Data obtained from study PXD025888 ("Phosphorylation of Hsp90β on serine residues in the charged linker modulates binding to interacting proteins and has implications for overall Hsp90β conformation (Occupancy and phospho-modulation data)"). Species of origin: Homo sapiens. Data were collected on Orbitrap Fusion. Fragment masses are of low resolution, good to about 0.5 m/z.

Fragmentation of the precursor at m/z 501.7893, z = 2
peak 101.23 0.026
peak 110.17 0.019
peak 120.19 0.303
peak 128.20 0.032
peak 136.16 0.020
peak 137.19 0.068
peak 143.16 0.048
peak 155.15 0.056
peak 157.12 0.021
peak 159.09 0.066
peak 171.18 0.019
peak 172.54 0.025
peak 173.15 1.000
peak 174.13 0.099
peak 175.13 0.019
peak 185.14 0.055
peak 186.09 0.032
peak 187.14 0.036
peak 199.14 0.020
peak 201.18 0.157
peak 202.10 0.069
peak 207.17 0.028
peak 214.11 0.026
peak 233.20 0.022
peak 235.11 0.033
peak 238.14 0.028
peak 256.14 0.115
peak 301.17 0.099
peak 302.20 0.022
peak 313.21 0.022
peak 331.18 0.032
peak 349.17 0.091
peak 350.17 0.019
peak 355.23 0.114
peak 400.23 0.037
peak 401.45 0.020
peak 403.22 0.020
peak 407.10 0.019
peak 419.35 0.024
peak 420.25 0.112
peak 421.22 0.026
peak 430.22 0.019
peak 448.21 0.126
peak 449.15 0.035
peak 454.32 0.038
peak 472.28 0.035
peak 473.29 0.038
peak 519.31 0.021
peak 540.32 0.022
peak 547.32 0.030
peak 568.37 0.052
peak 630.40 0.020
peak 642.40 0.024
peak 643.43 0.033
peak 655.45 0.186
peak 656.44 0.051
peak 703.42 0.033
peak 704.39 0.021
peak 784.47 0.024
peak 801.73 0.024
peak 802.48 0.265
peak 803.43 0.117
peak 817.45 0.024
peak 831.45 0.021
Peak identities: 173.15 is a2, 120.19 is imm F, 802.48 is y7, 655.45 is y6, 201.18 is b2, 803.43 is y7 M+1, 256.14 is y2, 355.23 is y3, 137.19 is y1-H2O, 155.15 is y1, 568.37 is y5, 656.44 is y6 M+1, 454.32 is y4, 238.14 is y2-H2O, 784.47 is y7-H2O, 831.45 is b8-NH3, 630.40 is b6-H2O
Likeliest peptide: SLFSNVVTK(+8) [0.99]
Molecular formula: C39[13C]6H75N9[15N]2O14
Monoisotopic mass: 1001.5637 Da
Matched intensity: 60%
Protein's organism: Homo sapiens